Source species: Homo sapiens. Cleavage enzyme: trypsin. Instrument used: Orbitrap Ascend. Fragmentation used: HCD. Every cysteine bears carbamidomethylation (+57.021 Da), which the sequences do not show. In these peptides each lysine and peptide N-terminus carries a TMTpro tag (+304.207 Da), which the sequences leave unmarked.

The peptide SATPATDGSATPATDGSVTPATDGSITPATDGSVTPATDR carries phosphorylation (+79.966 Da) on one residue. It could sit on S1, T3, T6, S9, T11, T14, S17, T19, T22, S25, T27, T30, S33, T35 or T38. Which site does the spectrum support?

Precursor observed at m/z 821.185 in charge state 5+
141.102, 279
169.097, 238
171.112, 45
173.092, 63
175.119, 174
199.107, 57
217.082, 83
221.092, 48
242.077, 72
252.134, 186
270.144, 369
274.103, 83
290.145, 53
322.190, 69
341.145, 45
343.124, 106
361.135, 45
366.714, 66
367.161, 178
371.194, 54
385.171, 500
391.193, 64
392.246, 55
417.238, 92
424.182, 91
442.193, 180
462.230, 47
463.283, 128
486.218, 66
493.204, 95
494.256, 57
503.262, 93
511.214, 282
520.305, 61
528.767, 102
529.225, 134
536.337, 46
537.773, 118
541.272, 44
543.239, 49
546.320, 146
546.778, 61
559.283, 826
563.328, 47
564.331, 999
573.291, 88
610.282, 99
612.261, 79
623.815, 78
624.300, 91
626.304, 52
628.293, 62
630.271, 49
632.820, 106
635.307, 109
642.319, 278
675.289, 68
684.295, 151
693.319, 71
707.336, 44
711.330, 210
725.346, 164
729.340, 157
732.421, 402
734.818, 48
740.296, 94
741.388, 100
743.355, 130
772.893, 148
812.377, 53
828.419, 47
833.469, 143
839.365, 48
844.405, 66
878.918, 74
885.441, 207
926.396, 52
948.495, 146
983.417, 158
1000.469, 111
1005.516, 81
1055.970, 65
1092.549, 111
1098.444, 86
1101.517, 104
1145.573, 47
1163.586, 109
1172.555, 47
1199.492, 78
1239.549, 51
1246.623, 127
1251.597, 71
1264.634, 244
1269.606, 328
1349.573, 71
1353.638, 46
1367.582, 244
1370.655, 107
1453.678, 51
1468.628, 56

What is seen for y6 at 740.296 and y7 at 839.365 fits T35 and does not fit S33. Checked against y3 at 391.193, y4 at 462.230 and y5 at 559.283: T35 fits, no fit for T38. ion(s): y6 at 740.296, y9 at 983.417 and y10 at 1098.444 | fits: T35 | does not fit: T30. So it is T35: SATPATDGSATPATDGSVTPATDGSITPATDGSVT[+79.9663]PATDR.

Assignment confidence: 0.99
Assigned peaks:
175.119: y1
290.145: y2
391.193: y3
462.230: y4
559.283: y5
740.296: y6
839.365: y7
926.396: y8
983.417: y9
1098.444: y10
1199.492: y11
1367.582: y13
684.295: y13++
1468.628: y14
734.818: y14++
392.246: b1
463.283: b2
564.331: b3
732.421: b5
833.469: b6
948.495: b7
1005.516: b8
1092.549: b9
1163.586: b10
1264.634: b11
541.272: y5-H2O
642.319: y6-H3PO4
741.388: y7-H3PO4
371.194: y7-H3PO4++
828.419: y8-H3PO4
885.441: y9-H3PO4
1000.469: y10-H3PO4
1101.517: y11-H3PO4
1172.555: y12-H3PO4
1269.606: y13-H3PO4
1349.573: y13-H2O
635.307: y13-H3PO4++
675.289: y13-H2O++
1370.655: y14-H3PO4
546.320: b3-H2O
1145.573: b10-H2O
1246.623: b11-H2O
536.337: a3
141.102: int(PA-CO)
169.097: int(PA)
171.112: int(TP-CO)
173.092: int(AT)
199.107: int(TP)
217.082: int(TD)
252.134: int(ATP-H2O)
270.144: int(ATP)
274.103: int(TDG)
361.135: int(TDGS)
385.171: int(PATD)
442.193: int(PATDG)
529.225: int(PATDGS)